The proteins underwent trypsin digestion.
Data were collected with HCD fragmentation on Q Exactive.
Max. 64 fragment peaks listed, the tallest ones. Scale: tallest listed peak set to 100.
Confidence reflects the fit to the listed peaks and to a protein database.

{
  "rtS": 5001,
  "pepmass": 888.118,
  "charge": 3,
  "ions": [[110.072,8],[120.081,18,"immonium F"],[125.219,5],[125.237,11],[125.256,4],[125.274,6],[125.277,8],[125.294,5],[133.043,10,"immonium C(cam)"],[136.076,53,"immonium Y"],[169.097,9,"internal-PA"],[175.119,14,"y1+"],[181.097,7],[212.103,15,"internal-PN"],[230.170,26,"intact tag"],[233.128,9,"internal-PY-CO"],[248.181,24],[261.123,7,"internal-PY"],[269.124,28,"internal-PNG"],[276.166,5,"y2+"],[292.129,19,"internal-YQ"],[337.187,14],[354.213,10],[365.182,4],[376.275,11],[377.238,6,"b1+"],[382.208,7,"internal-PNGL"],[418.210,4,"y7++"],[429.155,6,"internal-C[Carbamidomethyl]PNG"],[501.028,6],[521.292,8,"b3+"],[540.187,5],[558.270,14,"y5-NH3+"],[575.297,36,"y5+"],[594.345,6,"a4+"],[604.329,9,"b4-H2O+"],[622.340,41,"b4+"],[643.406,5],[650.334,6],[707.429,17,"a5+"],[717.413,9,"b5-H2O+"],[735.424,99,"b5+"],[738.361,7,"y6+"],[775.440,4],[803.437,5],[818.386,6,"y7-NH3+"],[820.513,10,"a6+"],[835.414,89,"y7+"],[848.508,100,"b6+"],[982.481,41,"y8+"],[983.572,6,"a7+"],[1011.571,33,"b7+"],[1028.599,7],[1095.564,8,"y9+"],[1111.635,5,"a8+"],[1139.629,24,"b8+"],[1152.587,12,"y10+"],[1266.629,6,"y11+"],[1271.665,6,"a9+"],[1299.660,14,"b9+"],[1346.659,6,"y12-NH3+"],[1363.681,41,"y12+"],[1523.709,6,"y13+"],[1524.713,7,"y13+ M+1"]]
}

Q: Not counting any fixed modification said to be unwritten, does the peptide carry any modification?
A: Yes. Reportable: a TMT 6/10/11-plex tag on the N-terminus and carbamidomethylation on C9.

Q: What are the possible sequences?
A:
1) [TMT6plex]-FGSTLIYQC[Carbamidomethyl]PNGLFPYPAMTR, probability 0.99